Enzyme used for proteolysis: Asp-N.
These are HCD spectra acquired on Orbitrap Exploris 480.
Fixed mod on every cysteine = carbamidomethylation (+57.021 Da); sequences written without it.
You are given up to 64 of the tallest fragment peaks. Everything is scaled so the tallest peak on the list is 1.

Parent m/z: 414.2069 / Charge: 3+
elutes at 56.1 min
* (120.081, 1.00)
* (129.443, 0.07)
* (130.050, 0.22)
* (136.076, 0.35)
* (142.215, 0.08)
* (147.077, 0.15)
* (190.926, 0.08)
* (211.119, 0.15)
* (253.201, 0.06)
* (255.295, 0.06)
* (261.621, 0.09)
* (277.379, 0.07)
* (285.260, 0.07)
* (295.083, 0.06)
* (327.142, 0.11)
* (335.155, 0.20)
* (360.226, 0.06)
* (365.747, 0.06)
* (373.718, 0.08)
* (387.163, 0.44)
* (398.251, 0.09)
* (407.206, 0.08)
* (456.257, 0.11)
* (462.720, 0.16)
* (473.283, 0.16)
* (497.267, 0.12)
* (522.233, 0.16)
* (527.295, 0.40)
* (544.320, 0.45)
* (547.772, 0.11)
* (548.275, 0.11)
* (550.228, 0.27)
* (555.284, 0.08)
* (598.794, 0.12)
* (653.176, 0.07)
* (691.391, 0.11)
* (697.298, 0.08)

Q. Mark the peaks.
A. y1 at 147.077, y4 at 473.283, y5 at 544.320, y6 at 691.391, b3 at 387.163, b4 at 550.228, b5 at 697.298, b7++ at 462.720, b9++ at 547.772, y1-NH3 at 130.050, y4-NH3 at 456.257, y5-NH3 at 527.295, y8-NH3++ at 497.267, a4 at 522.233, int. ARLG at 398.251, immonium F at 120.081, immonium Y at 136.076, b9++ isotope at 548.275

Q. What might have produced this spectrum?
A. DDRYFARLGQ
ID confidence: 99%

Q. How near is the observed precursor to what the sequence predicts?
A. The calculated value is m/z 414.2072, and the resulting error is -0.6 ppm.

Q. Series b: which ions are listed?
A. b3, b4, b5, b7 and b9.

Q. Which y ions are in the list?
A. y1, y4, y5 and y6.

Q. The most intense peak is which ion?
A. It is immonium F at m/z 120.081: the immonium ion of phenylalanine.